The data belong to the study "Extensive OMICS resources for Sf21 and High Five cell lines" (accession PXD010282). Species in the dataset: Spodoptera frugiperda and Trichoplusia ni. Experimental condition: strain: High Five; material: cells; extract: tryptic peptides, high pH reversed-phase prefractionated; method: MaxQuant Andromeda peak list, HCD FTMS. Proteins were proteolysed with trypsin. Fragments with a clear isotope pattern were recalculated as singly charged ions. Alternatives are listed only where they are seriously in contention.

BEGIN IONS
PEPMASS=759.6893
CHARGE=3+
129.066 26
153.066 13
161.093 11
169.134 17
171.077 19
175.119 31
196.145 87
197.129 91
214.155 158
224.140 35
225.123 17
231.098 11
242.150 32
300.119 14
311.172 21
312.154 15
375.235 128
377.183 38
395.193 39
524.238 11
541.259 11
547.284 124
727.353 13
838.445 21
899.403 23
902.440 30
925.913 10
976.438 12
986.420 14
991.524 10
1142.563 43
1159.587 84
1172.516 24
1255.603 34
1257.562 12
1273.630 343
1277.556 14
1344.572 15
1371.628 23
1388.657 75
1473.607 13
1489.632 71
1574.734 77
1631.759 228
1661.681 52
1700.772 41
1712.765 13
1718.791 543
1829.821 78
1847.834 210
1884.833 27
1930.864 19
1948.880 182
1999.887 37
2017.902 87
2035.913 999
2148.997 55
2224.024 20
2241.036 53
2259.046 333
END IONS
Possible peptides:
1. QISTESGWDNPFRPDGDLSR, probability 0.99
PTMs: none | Formula: C97H145N29O35 | Monoisotopic mass: 2276.0458 Da | Cleavages seen: 13 of 19 | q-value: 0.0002 | Residues whose order the peaks leave open: P11-D15, G16-D17, L18-S19
Fragment assignments:
y1: 175.119
a2: 214.155
b2-H2O: 224.140
b2-NH3: 225.123
internal TE: 231.098
b2: 242.150
b3-H2O: 311.172
b3-NH3: 312.154
y3: 375.235
b5-H2O: 541.259
y5: 547.284
b9-H2O: 986.420
y10-NH3: 1142.563
y10: 1159.587
y11: 1273.630
y12-NH3: 1371.628
y12: 1388.657
y13: 1574.734
y14: 1631.759
y15-H2O: 1700.772
b15-H2O: 1712.765
y15: 1718.791
y16-H2O: 1829.821
y16: 1847.834
b17-H2O: 1884.833
y17-H2O: 1930.864
y17: 1948.880
y18-H2O: 2017.902
y18: 2035.913
y19: 2148.997